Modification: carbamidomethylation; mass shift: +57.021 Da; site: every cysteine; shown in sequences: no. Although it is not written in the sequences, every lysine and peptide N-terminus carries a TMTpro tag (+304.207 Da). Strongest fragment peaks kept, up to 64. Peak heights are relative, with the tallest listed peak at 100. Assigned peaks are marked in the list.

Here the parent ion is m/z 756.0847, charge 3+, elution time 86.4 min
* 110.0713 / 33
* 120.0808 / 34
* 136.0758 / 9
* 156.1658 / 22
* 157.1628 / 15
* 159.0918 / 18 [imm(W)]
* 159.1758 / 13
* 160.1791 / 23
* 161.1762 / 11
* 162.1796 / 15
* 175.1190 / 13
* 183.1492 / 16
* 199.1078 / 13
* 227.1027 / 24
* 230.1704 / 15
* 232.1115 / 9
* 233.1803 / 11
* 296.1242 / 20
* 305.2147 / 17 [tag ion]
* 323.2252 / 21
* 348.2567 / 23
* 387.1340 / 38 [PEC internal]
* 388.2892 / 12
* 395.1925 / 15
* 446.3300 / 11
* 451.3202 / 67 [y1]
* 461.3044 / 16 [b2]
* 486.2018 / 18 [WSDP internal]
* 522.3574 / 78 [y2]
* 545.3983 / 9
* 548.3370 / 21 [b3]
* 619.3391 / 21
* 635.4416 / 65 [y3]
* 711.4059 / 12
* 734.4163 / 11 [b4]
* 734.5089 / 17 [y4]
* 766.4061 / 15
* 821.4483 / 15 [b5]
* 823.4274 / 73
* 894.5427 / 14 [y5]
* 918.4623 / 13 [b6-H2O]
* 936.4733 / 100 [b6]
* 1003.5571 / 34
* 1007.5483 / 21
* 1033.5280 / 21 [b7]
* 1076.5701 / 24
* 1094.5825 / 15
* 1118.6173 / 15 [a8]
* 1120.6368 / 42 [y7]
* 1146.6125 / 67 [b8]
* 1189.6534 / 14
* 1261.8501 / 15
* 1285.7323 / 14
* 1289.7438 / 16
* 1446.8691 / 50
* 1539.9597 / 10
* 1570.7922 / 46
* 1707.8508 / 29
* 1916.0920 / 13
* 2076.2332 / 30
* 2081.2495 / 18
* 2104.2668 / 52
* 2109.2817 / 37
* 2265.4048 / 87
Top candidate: GVSWSDPLPECVIAK
Match confidence: high
Formula: C90[13C]14H166N20[15N]4O29S | Theoretical neutral mass: 2265.2324 Da | Error: -0.1 ppm | Observed mass: 2265.232 Da | Stretches of unproven order: G1-V2, P9-E10

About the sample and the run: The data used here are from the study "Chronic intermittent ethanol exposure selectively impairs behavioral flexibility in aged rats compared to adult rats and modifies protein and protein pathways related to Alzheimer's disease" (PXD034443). Sample from Rattus norvegicus. Sample conditions: material: hippocampus; time: aged (70 weeks old at start); tmt mix: ethanol gavage and water gavage rats; fraction: 4. Protease used: trypsin. What were the spectra measured on? Q Exactive HF.